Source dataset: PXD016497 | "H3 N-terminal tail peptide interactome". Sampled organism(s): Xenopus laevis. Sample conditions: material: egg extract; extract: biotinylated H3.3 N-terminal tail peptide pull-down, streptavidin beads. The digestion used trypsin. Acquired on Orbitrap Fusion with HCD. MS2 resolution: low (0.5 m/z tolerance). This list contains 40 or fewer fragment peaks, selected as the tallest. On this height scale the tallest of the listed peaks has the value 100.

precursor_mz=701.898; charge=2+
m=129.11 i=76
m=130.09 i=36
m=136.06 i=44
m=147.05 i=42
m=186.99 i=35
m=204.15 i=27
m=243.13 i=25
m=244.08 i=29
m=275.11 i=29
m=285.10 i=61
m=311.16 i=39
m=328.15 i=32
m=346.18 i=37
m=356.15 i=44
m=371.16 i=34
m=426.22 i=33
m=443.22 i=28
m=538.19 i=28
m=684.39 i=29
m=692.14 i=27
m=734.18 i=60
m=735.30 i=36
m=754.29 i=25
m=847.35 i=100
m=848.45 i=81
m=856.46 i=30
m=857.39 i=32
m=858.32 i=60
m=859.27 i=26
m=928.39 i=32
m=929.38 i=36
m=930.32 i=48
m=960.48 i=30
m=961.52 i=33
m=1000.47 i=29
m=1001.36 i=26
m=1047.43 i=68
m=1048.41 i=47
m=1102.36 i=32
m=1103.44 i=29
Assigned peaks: {"y1-H2O": 129.11, "y1": 147.05, "y2": 204.15, "y3": 275.11, "b3": 285.10, "y4-H2O or a4": 328.15, "y4": 346.18, "b4": 356.15, "b5-NH3": 426.22, "b5": 443.22, "b6-H2O": 538.19, "y8": 734.18, "y8 M+1": 735.30, "y9": 847.35, "b9": 857.39, "y10": 960.48, "y11": 1047.43, "y11 M+1": 1048.41}
Top hit: LGNASILTSSIAAGK, 99%
PTMs: none | Chemical formula: C60H107N17O21 | Calculated mass: 1401.7827 Da | Cleavages seen: 10 of 14 | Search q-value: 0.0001 | Measured neutral mass: 1401.781 Da | Residues the ladder does not order: L1-N3, T8-S9, S10-I11